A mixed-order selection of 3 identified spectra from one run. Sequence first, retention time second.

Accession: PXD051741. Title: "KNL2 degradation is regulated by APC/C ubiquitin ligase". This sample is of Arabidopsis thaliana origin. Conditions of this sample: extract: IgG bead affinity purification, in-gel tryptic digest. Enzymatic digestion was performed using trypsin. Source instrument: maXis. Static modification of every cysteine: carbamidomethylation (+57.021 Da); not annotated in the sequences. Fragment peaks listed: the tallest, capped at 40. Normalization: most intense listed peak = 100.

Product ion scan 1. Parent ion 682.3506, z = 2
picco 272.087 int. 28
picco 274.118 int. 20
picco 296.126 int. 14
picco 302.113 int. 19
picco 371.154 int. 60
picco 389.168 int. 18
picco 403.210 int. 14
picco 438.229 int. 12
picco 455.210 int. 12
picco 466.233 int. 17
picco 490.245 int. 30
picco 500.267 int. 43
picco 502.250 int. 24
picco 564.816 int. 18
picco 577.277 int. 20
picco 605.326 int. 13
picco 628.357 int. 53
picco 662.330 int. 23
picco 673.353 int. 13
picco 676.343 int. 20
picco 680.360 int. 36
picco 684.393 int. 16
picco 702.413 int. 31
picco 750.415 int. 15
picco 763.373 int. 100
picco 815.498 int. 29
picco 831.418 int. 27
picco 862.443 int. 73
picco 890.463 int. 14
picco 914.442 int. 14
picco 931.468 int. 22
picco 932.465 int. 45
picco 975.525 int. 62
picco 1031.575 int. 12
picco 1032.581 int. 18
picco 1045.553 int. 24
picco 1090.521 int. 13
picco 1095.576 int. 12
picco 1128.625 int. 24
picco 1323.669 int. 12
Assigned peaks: 403.210: y3 +PMR | 490.245: y4 +S | 577.277: y5 +S | 676.343: y6 +V | 763.373: y7 +S | 862.443: y8 +V | 975.525: y9 +L | 389.168: b4 | 502.250: b5 +L | 272.087: b3-H2O | 371.154: b4-H2O
Proposed peptide: DSSVLVSVSSPMR - 0.99
Eluted at 39.5 min

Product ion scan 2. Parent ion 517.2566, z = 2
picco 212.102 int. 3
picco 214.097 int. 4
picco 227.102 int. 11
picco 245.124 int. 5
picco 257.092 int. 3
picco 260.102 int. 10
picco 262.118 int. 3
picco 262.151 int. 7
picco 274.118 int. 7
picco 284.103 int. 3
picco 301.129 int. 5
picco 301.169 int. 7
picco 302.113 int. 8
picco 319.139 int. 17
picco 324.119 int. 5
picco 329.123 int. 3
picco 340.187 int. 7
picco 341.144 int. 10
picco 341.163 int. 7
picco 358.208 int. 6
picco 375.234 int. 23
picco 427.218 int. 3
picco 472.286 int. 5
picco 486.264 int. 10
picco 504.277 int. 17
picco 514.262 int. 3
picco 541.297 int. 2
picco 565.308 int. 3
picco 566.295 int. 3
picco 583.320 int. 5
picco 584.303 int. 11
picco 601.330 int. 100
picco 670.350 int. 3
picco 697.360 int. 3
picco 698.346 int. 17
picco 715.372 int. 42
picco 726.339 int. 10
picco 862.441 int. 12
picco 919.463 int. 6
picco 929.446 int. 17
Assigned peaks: 262.151: y2 +SR | 375.234: y3 +I | 504.277: y4 +E | 601.330: y5 +P | 301.169: y5++ | 715.372: y6 +N | 862.441: y7 +F | 919.463: y8 +G | 319.139: b3 +NGF | 245.124: y2-NH3 | 358.208: y3-NH3 | 486.264: y4-H2O | 583.320: y5-H2O | 584.303: y5-NH3 | 697.360: y6-H2O | 698.346: y6-NH3 | 301.129: b3-H2O | 302.113: b3-NH3 | 212.102: NP internal | 227.102: PE internal | 262.118: FN internal | 340.187: PEI internal | 341.144: NPE internal | 427.218: PEIS internal
Proposed peptide: NGFNPEISR - 0.99
Eluted at 27.7 min

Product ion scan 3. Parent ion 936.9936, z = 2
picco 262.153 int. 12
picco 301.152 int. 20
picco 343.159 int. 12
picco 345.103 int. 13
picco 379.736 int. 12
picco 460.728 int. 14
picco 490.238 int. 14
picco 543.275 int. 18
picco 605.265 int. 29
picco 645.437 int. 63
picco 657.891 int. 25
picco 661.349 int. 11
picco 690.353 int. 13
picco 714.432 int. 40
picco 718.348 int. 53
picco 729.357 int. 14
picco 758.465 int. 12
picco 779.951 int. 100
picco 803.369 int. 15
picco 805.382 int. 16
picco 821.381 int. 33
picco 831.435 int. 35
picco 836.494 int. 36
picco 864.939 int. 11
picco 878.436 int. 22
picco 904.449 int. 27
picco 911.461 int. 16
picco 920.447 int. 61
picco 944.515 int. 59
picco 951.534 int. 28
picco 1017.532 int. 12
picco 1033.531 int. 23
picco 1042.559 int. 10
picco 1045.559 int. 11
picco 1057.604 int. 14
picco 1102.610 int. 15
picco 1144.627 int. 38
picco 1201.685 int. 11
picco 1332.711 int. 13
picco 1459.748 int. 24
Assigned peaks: 490.238: y4 | 605.265: y5 +D | 718.348: y6 +I | 831.435: y7 +L | 944.515: y8 +L | 1057.604: y9 +I | 1144.627: y10 +S | 1459.748: y12 +EW | 301.152: b3 +NSV | 543.275: b5 +LE | 729.357: b6 +W | 1042.559: b9 +SIL | 911.461: b8-H2O | 343.159: IDN internal
Proposed peptide: NSVLEWSILLIDNSNR - 0.99
Eluted at 57.2 min